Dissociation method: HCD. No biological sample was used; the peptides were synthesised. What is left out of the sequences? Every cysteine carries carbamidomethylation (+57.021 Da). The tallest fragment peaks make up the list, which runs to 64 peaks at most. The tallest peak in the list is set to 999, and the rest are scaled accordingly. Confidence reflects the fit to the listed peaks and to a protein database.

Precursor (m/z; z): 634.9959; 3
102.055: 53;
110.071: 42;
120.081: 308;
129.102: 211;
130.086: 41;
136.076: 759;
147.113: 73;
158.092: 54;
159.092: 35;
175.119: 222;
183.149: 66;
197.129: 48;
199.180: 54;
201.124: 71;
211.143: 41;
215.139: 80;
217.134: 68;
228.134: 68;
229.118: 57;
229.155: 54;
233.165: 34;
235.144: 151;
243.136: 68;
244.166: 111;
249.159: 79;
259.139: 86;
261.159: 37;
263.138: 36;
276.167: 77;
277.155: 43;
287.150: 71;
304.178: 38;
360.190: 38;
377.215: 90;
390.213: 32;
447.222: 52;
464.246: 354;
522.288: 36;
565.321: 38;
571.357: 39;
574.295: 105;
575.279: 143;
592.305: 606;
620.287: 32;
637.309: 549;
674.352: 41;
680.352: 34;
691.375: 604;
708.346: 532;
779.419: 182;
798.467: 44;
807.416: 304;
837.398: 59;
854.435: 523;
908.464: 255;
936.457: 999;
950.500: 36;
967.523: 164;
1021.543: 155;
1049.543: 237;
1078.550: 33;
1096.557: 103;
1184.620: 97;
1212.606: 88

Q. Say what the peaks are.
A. imm E 102.055, imm F 120.081, imm Y 136.076, y1-NH3 158.092, y1 175.119, internal VE-CO 201.124, internal EL-CO 215.139, internal VQ 228.134, internal VE 229.118, internal YV-CO 235.144, internal EL 243.136, internal LY-CO 249.159, y2-NH3 259.139, internal YV 263.138, y2 276.167, internal LY 277.155, b2-NH3 287.150, b2 304.178, y3-NH3 360.190, y3 377.215, y4-NH3 447.222, y4 464.246, b4 522.288, y5-H2O 574.295, y5-NH3 575.279, y5 592.305, b5-NH3 620.287, b5 637.309, y6-NH3 674.352, a6 680.352, y6 691.375, b6 708.346, a7 779.419, b7 807.416, y7 854.435, a8 908.464, b8 936.457, y8-NH3 950.500, y8 967.523, a9 1021.543, b9 1049.543, y9-H2O 1078.550, y9 1096.557, b10 1212.606

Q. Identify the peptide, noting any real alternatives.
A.
* FRFADAVELYVQSTTR 0.99

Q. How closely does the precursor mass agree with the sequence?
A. The calculated value is m/z 634.9951, and the resulting error is +1.2 ppm.

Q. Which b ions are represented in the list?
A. b2, b4, b5, b6, b7, b8, b9 and b10.

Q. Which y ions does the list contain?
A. y1, y2, y3, y4, y5, y6, y7, y8 and y9.